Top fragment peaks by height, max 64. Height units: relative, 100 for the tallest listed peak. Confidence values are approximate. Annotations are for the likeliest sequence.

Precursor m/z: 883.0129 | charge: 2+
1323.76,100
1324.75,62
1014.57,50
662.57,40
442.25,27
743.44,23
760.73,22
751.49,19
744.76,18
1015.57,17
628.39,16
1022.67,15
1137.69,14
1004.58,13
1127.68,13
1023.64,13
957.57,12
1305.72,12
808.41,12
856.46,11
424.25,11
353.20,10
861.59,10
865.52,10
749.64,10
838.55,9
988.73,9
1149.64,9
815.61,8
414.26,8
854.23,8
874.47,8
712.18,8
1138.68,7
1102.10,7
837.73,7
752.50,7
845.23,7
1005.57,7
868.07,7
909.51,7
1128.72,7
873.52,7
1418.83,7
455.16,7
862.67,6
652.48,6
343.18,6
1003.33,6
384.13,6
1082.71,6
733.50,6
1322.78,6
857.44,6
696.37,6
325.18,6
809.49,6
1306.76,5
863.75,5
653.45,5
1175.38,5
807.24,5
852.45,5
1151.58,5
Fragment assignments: b4-H2O+ at 325.18, b4+ at 343.18, a5+ at 414.26, b5-H2O+ at 424.25, b5+ at 442.25, y6+ at 628.39, y13++ at 662.57, y14++ at 712.18, b8-H2O+ at 733.50, y7+ at 743.44, b8+ at 751.49, b8+ iso1 at 752.50, b9+ at 808.41, b9+ iso1 at 809.49, y8-H2O+ or y17-H2O++ at 838.55, y8+ at 856.46, y8+ iso1 at 857.44, b10+ at 909.51, y9+ at 957.57, b11-H2O+ at 1004.58, b11-H2O+ iso1 at 1005.57, y10+ at 1014.57, y10+ iso1 at 1015.57, b11+ at 1022.67, b11+ iso1 at 1023.64, y11+ at 1127.68, y11+ iso1 at 1128.72, b12+ at 1137.69, b12+ iso1 at 1138.68, b14+ at 1305.72, y13+ at 1323.76, y13+ iso1 at 1324.75, b15+ at 1418.83
Best candidate: AASLVPVLGTLDPALAQ(deam)K
Certainty: high, 95%
Monoisotopic mass: 1764.0033 Da
Precursor error: +4.5 ppm
Intensity explained: 70%
Order not shown by the fragments: A1-L4, P6-V7, P13-A14, A16-K18

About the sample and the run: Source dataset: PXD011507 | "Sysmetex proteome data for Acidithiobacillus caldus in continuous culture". The sample was sourced from Acidithiobacillus caldus. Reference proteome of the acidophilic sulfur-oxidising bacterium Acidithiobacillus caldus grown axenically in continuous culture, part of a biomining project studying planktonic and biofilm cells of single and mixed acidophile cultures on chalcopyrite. The sample: strain: DSM 8584; genome: GCF_000175575.2; setting: axenic continuous culture, 38 °C; medium: Mackintosh basal salt medium with 5 mM potassium tetrathionate, pH 2.0. The sample was digested using trypsin. The mass spectrometer used was LTQ Orbitrap Elite, with CID as the fragmentation method. Fragment tolerance: 0.5 m/z.